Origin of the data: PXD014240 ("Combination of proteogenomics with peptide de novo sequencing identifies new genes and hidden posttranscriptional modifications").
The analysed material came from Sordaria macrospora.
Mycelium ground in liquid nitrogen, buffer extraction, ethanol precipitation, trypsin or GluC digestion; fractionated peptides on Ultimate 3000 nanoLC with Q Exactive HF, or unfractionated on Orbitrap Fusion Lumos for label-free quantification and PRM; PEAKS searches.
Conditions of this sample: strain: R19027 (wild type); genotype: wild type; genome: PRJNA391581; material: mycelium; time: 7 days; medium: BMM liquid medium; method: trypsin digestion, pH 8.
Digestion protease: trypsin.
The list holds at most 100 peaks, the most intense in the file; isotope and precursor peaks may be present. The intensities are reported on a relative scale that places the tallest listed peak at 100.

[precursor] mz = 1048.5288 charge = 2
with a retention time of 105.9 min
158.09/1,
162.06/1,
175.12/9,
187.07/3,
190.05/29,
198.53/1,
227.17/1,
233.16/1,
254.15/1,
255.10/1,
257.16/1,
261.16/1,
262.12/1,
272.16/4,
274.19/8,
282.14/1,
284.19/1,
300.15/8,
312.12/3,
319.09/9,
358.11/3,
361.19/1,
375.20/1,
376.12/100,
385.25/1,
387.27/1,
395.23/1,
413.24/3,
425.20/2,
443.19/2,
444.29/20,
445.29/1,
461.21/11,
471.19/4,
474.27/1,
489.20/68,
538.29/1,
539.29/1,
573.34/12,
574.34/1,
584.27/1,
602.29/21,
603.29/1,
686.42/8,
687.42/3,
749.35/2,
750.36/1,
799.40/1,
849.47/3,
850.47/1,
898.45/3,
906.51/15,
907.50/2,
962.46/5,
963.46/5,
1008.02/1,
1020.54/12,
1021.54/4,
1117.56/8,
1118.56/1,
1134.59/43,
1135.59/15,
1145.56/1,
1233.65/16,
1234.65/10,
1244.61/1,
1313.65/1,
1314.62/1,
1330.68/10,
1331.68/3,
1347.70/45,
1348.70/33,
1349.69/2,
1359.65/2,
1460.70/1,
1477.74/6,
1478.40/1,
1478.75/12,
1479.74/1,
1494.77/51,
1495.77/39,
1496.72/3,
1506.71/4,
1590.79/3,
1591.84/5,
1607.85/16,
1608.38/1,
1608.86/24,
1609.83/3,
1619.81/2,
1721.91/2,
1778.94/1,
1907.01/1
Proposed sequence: (+42.01)-M(+15.99)EGLLFNVNNGYIEGIVR
Confidence: 99%
Modifications: acetylation on the N-terminus and oxidation on M1; Elemental formula: C93H146N24O29S; Error: +1.1 ppm; Share of listed intensity explained: 91%; Cleavages seen: 17 of 17; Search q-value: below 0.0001; Measured neutral mass: 2095.043 Da; Order taken from the database: none
Explained peaks:
mz,ion
158.09,y1-NH3
162.06,a1
175.12,y1
187.07,internal EG
190.05,b1
233.16,internal LF-CO
255.10,b2-CH4SO
257.16,y2-NH3
261.16,internal LF
262.12,internal FN
274.19,y2
282.14,internal EGL-H2O
284.19,internal GLL
300.15,internal EGL
312.12,b3-CH4SO
319.09,b2
358.11,b3-H2O
361.19,internal FNV
375.20,internal LFN
376.12,b3
387.27,y3
413.24,internal EGLL
425.20,b4-CH4SO
444.29,y4
445.29,y4 M+1
461.21,a4
471.19,b4-H2O
474.27,internal LFNV
489.20,b4
538.29,b5-CH4SO
539.29,b5-CH4SO M+1
573.34,y5
574.34,y5 M+1
584.27,b5-H2O
602.29,b5
603.29,b5 M+1
686.42,y6
749.35,b6
750.36,b6 M+1
799.40,b7-CH4SO
849.47,y7
850.47,y7 M+1
906.51,y8
907.50,y8 M+1
962.46,b8
1020.54,y9
1021.54,y9 M+1
1117.56,y10-NH3
1118.56,y10-NH3 M+1
1134.59,y10
1135.59,y10 M+1
1233.65,y11
1234.65,y11 M+1
1330.68,y12-NH3
1331.68,y12-NH3 M+1
1347.70,y12
1348.70,y12 M+1
1477.74,y13-NH3
1494.77,y13
1495.77,y13 M+1
1607.85,y14
1608.86,y14 M+1
1907.01,y17